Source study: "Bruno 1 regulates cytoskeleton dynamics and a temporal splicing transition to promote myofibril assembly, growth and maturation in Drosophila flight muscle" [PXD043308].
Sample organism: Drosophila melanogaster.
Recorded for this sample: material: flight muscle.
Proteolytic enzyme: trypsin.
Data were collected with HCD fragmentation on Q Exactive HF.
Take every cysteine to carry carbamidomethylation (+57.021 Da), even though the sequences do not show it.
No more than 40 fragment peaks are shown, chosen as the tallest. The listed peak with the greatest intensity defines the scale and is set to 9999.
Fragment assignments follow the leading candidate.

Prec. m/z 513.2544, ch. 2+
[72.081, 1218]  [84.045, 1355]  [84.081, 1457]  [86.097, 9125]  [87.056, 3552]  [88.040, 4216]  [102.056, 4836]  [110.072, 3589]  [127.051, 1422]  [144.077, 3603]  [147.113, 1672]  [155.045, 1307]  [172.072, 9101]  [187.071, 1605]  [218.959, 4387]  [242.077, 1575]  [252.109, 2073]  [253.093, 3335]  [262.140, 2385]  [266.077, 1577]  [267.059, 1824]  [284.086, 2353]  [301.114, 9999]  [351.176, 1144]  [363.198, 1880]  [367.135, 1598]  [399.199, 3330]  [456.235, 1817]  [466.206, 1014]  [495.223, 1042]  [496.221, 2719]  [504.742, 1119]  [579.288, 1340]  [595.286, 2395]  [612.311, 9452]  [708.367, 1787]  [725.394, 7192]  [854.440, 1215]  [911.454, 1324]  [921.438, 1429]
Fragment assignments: {"immonium V": 72.081, "immonium E-H2O": 84.045, "immonium K-NH3": 84.081, "immonium L/I": 86.097, "a(1)": 87.056, "immonium D": 88.040, "immonium E": 102.056, "immonium H": 110.072, "a(2)": 144.077, "y(1)": 147.113, "b(2)-NH3": 155.045, "b(2)": 172.072, "internal GE": 187.071, "internal NH": 252.109, "internal HD": 253.093, "y(2)": 262.140, "b(3)-NH3": 284.086, "b(3)": 301.114, "internal VNH": 351.176, "y(6)++": 363.198, "internal NHD": 367.135, "y(3)": 399.199, "y(8)++": 456.235, "internal VNHD": 466.206, "y(4)-NH3": 496.221, "prec-NH3++": 504.742, "y(5)-NH3": 595.286, "y(5)": 612.311, "y(6)-NH3": 708.367, "y(6)": 725.394, "y(7)": 854.440, "y(8)": 911.454}
Sequence: NGEIVNHDK - 0.99
Modified residues: none; Elemental formula: C42H68N14O16; Monoisotopic mass: 1024.4938 Da; Explained intensity: 88%; Backbone bonds with an ion: 7 of 8; Neutral mass: 1024.494 Da; Residues the ladder does not order: V5-N6